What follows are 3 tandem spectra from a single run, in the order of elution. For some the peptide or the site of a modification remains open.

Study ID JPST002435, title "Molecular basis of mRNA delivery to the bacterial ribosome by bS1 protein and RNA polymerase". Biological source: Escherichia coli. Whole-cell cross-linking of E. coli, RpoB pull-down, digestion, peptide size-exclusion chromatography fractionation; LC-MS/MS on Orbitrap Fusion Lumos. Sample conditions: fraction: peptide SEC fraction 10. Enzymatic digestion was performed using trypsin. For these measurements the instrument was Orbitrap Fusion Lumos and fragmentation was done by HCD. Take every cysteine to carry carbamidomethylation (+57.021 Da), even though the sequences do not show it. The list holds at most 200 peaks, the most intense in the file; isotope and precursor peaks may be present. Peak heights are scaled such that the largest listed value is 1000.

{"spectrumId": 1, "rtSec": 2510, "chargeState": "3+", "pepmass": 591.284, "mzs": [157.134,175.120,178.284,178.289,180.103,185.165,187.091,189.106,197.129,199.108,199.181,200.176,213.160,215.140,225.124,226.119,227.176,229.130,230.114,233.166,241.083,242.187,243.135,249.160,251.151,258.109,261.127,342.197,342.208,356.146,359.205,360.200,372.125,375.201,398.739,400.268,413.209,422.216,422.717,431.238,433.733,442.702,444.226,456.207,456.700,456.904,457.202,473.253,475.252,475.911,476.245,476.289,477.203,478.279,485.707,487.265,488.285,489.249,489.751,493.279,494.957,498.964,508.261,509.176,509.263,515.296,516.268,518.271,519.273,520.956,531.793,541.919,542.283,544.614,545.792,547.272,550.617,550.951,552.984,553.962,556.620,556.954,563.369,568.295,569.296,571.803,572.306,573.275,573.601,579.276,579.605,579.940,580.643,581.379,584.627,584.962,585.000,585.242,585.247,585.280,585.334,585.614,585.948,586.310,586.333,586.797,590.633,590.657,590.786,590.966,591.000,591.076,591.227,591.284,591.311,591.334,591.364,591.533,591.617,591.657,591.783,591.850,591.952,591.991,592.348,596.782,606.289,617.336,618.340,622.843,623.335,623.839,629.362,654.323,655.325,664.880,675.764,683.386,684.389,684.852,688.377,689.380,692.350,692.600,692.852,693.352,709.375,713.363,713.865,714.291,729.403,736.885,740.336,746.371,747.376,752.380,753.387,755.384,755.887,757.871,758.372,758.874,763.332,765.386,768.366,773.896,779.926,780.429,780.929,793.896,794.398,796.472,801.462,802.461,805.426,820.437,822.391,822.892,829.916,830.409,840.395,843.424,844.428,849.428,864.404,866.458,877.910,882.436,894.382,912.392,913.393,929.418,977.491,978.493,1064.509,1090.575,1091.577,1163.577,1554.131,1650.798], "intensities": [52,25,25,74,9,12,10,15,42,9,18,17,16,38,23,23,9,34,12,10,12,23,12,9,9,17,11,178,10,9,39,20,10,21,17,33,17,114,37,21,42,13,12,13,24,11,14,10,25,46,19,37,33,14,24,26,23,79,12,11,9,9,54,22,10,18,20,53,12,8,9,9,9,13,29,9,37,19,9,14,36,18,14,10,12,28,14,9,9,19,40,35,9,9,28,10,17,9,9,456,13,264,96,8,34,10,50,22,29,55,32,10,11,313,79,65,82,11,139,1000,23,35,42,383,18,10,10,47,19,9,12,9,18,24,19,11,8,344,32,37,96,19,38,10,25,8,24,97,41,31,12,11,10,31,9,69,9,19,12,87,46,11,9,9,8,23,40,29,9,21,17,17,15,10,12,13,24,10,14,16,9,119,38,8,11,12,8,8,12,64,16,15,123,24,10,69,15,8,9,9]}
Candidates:
1. QEMGREPTPEELAER (near certain)
Modified residues: none
Protein match: RNA polymerase sigma factor RpoD (rpoD, P00579)
Species: Escherichia coli
Peptide ends: one end was not made by the enzyme
Assignments:
precursor-H2O^3 585.280
precursor^3 591.284
precursor-H2O^3+i 585.614
y7 843.424
y7^2 422.216
precursor-H2O^3+2i 585.948
y13^2 757.871
b8-NH3 912.392
y13^2+i 758.372
y12^2 692.350
y7+i 844.428
y7^2+i 422.717
b6-NH3 714.291
y6 746.371
y12^2+i 692.852
y1 175.120
b8-NH3^2 456.700
y14^2 822.391
y4 488.285
y3 375.201
y7-H2O^2 413.209
b2 258.109
b8-NH3+i 913.393
b8 929.418
b8-NH3^2+i 457.202
b8-H2O^2 456.207
b2-NH3 241.083
a2 230.114
y13^2+2i 758.874
y14^2+i 822.892
b3-NH3 372.125
y6+i 747.376
b5-NH3 585.247
internal-PEE 356.146
y12^2+2i 693.352

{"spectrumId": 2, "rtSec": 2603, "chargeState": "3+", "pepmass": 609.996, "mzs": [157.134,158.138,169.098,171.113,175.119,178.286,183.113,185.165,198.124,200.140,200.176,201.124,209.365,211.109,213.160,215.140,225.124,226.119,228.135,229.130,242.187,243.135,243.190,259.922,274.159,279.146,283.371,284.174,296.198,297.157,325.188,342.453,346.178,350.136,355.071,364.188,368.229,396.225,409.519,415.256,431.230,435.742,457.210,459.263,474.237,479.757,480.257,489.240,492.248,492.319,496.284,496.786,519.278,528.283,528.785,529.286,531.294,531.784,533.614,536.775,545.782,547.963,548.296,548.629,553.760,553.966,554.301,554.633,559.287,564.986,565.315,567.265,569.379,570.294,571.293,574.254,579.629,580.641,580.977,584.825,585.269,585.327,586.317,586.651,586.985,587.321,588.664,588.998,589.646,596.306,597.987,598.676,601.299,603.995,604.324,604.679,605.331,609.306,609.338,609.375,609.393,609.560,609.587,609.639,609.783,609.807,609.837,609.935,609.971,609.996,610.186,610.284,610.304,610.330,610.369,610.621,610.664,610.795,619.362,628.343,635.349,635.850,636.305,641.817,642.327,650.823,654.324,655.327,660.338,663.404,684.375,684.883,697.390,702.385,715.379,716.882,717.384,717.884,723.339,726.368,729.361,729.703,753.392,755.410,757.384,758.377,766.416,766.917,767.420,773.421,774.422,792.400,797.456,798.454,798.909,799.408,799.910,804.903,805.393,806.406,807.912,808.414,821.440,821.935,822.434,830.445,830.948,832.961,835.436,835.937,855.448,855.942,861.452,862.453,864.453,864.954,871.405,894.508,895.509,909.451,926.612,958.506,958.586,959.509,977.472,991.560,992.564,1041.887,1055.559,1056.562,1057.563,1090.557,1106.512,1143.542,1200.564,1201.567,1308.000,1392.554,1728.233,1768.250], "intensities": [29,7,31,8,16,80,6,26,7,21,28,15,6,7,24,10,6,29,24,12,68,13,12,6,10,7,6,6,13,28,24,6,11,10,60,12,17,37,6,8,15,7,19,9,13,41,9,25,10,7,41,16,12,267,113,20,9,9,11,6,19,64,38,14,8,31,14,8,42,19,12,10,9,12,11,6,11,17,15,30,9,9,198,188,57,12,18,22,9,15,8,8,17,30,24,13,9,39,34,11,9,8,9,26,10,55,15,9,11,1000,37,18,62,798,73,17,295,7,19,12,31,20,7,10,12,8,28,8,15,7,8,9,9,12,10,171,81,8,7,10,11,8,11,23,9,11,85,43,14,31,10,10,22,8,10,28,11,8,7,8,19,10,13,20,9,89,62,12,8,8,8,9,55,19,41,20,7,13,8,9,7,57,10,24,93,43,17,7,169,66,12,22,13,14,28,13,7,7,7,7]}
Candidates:
1. APQVYTIPPPKE[+14.0157]QM[+15.9949]AK (likely)
2. APQVYTIPPPK[+14.0157]EQM[+15.9949]AK (long shot)
Assignments (first sequence):
precursor^3 609.996
y9^2 528.283
y15^3 586.317
y15^3+i 586.651
y12^2 716.882
y9 1055.559
y9^2+i 528.785
y14^2 830.445
y13^2 766.416
y12^2+i 717.384
y9+i 1056.562
y14^2+i 830.948
y8 958.506
y15^3+2i 586.985
y7 861.452
y9-CH4SO 991.560
y13^2+i 766.917
b5 559.287
y9-CH4SO^2 496.284
y8^2 479.757
b4 396.225
b2 169.098
y11^2 635.349
b7 773.421
y14^3 553.966
precursor-H2O^3 603.995
y10^2 584.825
internal-PQ 226.119
b3 297.157
internal-PQV 325.188
precursor-H2O^3+i 604.324
internal-QV 228.135
y8+i 959.509
b7-H2O 755.410
y7-CH4SO 797.456
precursor-CH4SO^3+i 588.998
y2-H2O 200.140
y14-NH3^2 821.935
y9^2+2i 529.286
y11^2+i 635.850
y7+i 862.453
precursor-CH4SO^3 588.664
a4 368.229
y9-CH4SO+i 992.564
y9-CH4SO^2+i 496.786
y2-NH3 201.124
b6 660.338
y7^2 431.230
y13^2+2i 767.420
y14^3+i 554.301
y14-H2O^2 821.440
y8-CH4SO 894.508
internal-PQVYTI 702.385
y9+2i 1057.563
internal-VYT 364.188
b6-H2O 642.327
y9-H2O^2 519.278
y15^3+3i 587.321
internal-VYT-H2O 346.178
internal-TI 215.140
internal-QVYT 492.248
b7+i 774.422
y14-NH3^2+i 822.434
y10^2+i 585.327
y12-CH4SO^2 684.883
y8^2+i 480.257
a5 531.294
y12^2+2i 717.884
y8-CH4SO+i 895.509
y14^3+2i 554.633
y7-CH4SO+i 798.454
y5 636.305
b3-H2O 279.146
internal-PQ-CO 198.124

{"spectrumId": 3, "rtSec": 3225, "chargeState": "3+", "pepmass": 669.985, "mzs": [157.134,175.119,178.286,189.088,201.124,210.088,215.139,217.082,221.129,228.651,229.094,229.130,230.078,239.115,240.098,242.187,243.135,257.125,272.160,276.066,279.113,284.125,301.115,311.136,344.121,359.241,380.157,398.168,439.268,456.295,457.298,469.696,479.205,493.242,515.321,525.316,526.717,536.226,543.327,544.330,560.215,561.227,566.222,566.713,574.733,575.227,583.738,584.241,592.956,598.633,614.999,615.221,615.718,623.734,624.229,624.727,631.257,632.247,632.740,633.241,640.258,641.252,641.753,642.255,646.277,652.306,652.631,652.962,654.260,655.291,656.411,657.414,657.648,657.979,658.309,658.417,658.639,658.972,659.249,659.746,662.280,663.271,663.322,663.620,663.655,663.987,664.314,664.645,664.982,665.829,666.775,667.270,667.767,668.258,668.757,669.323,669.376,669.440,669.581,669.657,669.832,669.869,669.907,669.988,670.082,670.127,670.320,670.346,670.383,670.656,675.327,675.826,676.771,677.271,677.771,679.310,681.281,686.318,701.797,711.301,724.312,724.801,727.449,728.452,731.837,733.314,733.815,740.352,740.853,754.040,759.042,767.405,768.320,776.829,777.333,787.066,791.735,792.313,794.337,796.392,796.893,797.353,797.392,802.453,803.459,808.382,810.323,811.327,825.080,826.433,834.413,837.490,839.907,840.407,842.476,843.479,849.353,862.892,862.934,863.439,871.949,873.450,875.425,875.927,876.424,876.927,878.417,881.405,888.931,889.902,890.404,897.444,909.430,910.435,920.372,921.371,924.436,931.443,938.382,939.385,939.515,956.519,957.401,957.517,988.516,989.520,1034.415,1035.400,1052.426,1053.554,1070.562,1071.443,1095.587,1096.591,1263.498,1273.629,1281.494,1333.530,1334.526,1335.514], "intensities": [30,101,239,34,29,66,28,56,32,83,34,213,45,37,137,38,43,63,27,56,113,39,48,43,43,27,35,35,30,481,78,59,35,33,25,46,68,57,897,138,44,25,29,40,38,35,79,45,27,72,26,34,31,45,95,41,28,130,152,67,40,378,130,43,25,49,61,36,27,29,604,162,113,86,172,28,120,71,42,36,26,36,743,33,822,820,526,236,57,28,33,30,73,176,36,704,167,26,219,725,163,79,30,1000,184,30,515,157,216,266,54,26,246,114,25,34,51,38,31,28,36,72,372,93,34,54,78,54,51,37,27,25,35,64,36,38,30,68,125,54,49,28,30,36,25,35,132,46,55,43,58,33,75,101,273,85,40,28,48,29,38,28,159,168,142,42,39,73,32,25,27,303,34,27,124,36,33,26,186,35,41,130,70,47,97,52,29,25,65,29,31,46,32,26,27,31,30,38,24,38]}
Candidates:
1. QQASLEEQNNDALSPAIR with an aluminium ion in place of three protons (+23.958 Da); the site is not settled (very likely)
Protein match: Dihydrolipoyllysine-residue succinyltransferase component of 2-oxoglutarate dehydrogenase complex (sucB, P0AFG7)
Species: Escherichia coli
Assignments:
precursor^3 669.988
y5 543.327
y6 656.411
precursor-NH3^3 664.314
precursor^3+i 670.320
y4 456.295
y7 727.449
y8 842.476
precursor^3+2i 670.656
precursor-NH3^3+i 664.645
a2 229.130
b8 938.382
y6+i 657.414
y5+i 544.330
b2-NH3 240.098
b7 810.323
y9 956.519
b8-H2O 920.372
y1 175.119
y7+i 728.452
y8+i 843.479
y4^2 228.651
y4+i 457.298
b7-H2O 792.313
b9 1052.426
b2 257.125
precursor-NH3^3+2i 664.982
b6 681.281
internal-NDA 301.115
y9+i 957.517
y5-H2O 525.316
b7+i 811.327
internal-ND 230.078
internal-NND 344.121
b3-NH3 311.136
b12-NH3 1335.514
b2-H2O 239.115
b6-H2O 663.271
b8-H2O+i 921.371
b8+i 939.385
b4-NH3 398.168
y13-H2O^2 731.837
internal-NN 229.094
y10 1070.562
b11 1281.494
y4-NH3 439.268
b9-H2O 1034.415
internal-SL 201.124
y3 359.241
internal-ASL 272.160
y17-H2O^2 931.443
b9-NH3 1035.400